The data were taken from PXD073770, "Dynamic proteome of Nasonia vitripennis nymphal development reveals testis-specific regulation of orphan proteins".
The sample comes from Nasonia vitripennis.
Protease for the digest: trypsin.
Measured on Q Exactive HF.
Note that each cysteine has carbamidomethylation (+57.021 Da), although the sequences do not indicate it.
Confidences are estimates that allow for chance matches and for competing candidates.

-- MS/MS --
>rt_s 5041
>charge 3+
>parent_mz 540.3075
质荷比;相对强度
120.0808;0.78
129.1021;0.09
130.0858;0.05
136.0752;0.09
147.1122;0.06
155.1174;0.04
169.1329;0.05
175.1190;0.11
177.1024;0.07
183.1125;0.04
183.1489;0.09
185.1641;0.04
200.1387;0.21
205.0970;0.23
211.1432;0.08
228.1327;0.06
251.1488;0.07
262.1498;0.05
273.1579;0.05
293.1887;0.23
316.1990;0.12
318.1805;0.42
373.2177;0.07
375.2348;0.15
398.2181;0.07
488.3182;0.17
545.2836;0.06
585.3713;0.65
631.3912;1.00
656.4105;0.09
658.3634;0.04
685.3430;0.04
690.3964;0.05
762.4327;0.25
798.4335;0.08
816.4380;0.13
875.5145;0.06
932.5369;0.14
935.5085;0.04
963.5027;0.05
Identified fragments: y1 +R (175.1190), y2 +S (262.1498), y3 +I (375.2348), y4 +L (488.3182), y5 +P (585.3713), y5^2+ (293.1887), y6 +A (656.4105), b2 +LH (251.1488), b3 +F (398.2181), b4 +F (545.2836), b5 +L (658.3634), b7 +TG (816.4380), b8 +F (963.5027), b7-18 (798.4335), a8 (935.5085), int(GF-28) (177.1024), int(PL-28) (183.1489), int(GF) (205.0970), int(PL) (211.1432), imm. F (120.0808)
Likeliest peptide: LHFFLTGFAPLISR
Conf.: almost certain, 99%
Molecular formula: C80H119N19O17 | Intensity explained: 53% | Source protein: Tubulin beta chain (100113958, A0A7M7LMH5) | Measured neutral mass: 1617.901 Da | Residues whose order the peaks leave open: L1-H2, T6-G7